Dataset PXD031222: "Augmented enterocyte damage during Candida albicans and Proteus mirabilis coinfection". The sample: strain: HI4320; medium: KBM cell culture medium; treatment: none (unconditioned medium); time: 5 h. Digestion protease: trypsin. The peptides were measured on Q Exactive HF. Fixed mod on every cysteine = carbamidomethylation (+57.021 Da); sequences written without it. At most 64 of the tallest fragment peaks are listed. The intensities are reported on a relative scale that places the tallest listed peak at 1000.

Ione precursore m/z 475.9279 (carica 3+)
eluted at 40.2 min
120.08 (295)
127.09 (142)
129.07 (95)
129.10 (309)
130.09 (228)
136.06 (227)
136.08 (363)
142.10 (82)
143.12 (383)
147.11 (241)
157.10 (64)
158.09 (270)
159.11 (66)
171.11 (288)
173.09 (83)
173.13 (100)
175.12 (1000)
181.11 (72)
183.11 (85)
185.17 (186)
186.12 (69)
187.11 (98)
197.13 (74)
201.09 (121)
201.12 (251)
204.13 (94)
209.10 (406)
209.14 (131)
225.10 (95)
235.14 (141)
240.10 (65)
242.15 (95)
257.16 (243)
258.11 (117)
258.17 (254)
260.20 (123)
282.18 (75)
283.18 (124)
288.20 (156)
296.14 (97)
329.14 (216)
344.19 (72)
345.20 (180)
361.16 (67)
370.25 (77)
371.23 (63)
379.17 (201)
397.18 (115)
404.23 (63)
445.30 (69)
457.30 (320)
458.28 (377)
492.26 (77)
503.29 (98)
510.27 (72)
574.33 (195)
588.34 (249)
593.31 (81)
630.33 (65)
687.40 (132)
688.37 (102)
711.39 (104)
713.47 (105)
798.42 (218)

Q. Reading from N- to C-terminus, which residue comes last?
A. Lysine, written K.

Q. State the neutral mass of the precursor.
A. Subtract 1.00728 from the m/z and multiply the result by 3: 1424.762 Da.

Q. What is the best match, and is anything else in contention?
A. AHSTITQVAEQIK 99%

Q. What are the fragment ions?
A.
147.11 y1
260.20 y2
588.34 y5
687.40 y6
209.10 b2
296.14 b3
397.18 b4
510.27 b5
129.10 y1-H2O
130.09 y1-NH3
370.25 y3-H2O
371.23 y3-NH3
379.17 b4-H2O
492.26 b5-H2O
593.31 b6-H2O
181.11 a2
329.14 internal AEQ
Probably mixed in: GLAMGTVSHAVGTAR, 3+, precursor 476.58. Ions: b2 171.11, y1 175.12, b3 242.15, y4 404.23, y5 503.29, y6 574.33, b7 630.33, y7 711.39, y8 798.42